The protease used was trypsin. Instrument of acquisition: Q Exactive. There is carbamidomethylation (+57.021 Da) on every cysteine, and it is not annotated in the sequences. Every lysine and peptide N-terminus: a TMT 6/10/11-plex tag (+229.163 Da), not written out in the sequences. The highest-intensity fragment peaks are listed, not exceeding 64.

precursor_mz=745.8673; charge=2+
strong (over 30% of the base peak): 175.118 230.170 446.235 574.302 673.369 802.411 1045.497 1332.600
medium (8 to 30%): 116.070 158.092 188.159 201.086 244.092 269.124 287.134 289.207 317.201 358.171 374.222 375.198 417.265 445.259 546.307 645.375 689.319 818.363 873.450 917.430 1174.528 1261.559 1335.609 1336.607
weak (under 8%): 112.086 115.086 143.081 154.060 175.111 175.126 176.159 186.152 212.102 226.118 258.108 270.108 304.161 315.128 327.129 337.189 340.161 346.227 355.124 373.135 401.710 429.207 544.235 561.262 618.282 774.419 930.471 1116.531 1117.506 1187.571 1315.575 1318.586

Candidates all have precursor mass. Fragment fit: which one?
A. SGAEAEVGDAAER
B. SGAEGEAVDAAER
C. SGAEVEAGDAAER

C, that is, SGAEVEAGDAAER.

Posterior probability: 99%
Fragment annotation:
imm(R-NH3) 112.086
int AA-CO 115.086
int AA 143.081
y1-NH3 158.092
y1 175.118
int AE 201.086
tag ion 230.170
int AGD 244.092
int GAE 258.108
y2-NH3 287.134
a1 289.207
y2 304.161
int AGDA 315.128
b1 317.201
a2 346.227
y3-NH3 358.171
int EAGD 373.135
b2 374.222
y3 375.198
a3 417.265
y4-NH3 429.207
b3 445.259
y4 446.235
y5-NH3 544.235
a4 546.307
y5 561.262
b4 574.302
y6 618.282
a5 645.375
b5 673.369
y7 689.319
a6 774.419
b6 802.411
y8 818.363
b7 873.450
y9 917.430
b8 930.471
b9 1045.497
b10 1116.531
y11 1117.506
y12 1174.528
b11 1187.571